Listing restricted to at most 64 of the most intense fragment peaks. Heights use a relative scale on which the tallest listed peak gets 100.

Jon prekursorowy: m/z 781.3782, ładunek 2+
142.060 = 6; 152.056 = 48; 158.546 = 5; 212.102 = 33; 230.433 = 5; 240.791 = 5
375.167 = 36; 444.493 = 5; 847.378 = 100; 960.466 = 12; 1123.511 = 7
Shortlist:
1. INPNYLPSETEER, 0.90
Mods: none; Theoretical neutral mass: 1560.7420 Da; Mass error: -0.1 ppm; Backbone bonds with an ion: 3 of 12; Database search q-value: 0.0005; Taxon: Caenorhabditis elegans; Measured neutral mass: 1560.742 Da
Fragment annotation:
142.060 = 6 n/a; 152.056 = 48 n/a; 158.546 = 5 n/a; 212.102 = 33 internal-NP; 230.433 = 5 n/a; 240.791 = 5 n/a
375.167 = 36 internal-PNY; 444.493 = 5 n/a; 847.378 = 100 y7; 960.466 = 12 y8; 1123.511 = 7 y9

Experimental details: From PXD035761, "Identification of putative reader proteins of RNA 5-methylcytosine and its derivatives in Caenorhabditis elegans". The sample comes from Caenorhabditis elegans. Whole-worm lysate pulldown with biotinylated modified RNA baits; TCEP reduction, iodoacetamide alkylation, Lys-C/trypsin digestion, C18 desalting; nano RP-LC (50 cm EASY-Spray C18, 4 h gradient) on Q Exactive, DDA top-15 HCD; MaxQuant, iBAQ. The sample: material: whole worm lysate, RNA bait pulldown; time: gravid adult; medium: NGM plates with E. coli HB101. The proteins were cleaved with trypsin. Instrument used: Q Exactive. Fragments with a clear isotope pattern were recalculated as singly charged ions.